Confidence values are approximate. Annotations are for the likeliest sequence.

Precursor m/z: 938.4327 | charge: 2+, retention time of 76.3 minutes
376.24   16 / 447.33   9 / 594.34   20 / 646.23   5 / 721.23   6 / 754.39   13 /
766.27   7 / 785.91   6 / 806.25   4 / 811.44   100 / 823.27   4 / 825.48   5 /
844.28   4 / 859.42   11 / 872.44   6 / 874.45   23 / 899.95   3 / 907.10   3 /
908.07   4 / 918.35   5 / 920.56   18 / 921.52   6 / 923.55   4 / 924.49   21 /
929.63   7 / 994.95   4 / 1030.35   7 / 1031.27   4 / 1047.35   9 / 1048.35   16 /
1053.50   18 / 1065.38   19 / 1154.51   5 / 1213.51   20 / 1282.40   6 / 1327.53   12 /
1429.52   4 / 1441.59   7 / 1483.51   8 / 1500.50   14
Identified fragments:
y5	811.44
y6	924.49
y3	594.34
y8	1213.51
b9	1065.38
y7	1053.50
b9-NH3	1048.35
y1	376.24
b13	1500.50
y4	754.39
y9	1327.53
y12^2	859.42
b9-H2O	1047.35
y2	447.33
b13-NH3	1483.51
y10	1441.59
y11^2	785.91
y10^2	721.23
b11	1282.40
b6-NH3	646.23
b12	1429.52
b7	823.27
b7-NH3	806.25
Plausible peptides:
* ASFENNC[Carbamidomethyl]EIGC[Carbamidomethyl]FAK[TMT6plex] (very strong)
Chemical formula: C77[13C]4H123N20[15N]O26S2; Error: +0.8 ppm; Share of listed intensity explained: 75%; Bonds covered: 12 of 13; From protein: Eukaryotic translation initiation factor 6 (EIF6, P56537); Protein positions: 5-18; Observed mass: 1874.851 Da

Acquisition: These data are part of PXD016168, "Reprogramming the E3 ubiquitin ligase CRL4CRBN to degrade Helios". The analysed material came from Homo sapiens. Sample details: run type: fraction series; strain: Jurkat; material: cells; health: T-cell acute lymphoblastic leukemia cell line; time: 4 hours; tmt channels: vehicle (DMSO) x3, ALV1 1 µM, ALV2 1 µM; fraction: 5. The protease used was trypsin. The instrument in this experiment was Orbitrap Fusion Lumos; ions were fragmented by CID. Fragment masses are of low resolution, good to about 0.5 m/z.